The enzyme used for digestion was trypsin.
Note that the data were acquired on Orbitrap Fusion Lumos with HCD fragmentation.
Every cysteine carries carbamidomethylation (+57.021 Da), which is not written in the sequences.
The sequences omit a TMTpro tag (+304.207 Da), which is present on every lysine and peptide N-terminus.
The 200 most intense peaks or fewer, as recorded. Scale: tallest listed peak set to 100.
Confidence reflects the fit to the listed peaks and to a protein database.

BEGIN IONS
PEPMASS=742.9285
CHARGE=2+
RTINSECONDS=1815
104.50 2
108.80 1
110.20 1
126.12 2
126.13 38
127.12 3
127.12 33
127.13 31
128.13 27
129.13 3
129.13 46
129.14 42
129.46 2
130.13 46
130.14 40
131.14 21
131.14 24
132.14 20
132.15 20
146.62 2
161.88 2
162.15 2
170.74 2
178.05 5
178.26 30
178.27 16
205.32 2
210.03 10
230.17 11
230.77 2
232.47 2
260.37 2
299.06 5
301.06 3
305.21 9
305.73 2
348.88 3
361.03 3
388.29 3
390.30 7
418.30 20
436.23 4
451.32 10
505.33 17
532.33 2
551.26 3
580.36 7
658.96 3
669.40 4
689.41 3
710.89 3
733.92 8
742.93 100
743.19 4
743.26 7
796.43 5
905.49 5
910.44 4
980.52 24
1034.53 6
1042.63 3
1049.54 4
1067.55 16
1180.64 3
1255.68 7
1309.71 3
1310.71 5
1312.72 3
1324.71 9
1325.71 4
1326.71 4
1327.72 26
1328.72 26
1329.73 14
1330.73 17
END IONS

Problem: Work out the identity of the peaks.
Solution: 451.32 is y1 +K | 580.36 is y2 +E | 796.43 is y4 +SE | 980.52 is y6 +PS | 1067.55 is y7 +S | 418.30 is b1 +L | 505.33 is b2 +S | 689.41 is b4 +PS | 905.49 is b6 +SE | 1034.53 is b7 +E | 1049.54 is y7-H2O | 390.30 is a1 | 733.92 is prec-H2O++ | 742.93 is prec++ | 305.21 is intact tag | 126.12 is reporter ion | 126.13 is reporter ion | 127.12 is reporter ion | 127.12 is reporter ion | 127.13 is reporter ion | 128.13 is reporter ion | 129.13 is reporter ion | 129.13 is reporter ion | 129.14 is reporter ion | 130.13 is reporter ion | 130.14 is reporter ion | 131.14 is reporter ion | 131.14 is reporter ion | 132.14 is reporter ion | 132.15 is reporter ion

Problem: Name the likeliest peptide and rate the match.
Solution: LSPSSEEK (prob. 0.95)

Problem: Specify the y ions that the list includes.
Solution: y1, y2, y4, y6 and y7.

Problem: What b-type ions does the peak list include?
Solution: b1, b2, b4, b6 and b7.

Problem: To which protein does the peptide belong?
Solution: DnaJ homolog subfamily B member 2 (Dnajb2, Q9QYI5), residues 310 to 317.

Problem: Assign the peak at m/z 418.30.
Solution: m/z 418.30 = b1; the first residue (L), charge 1+.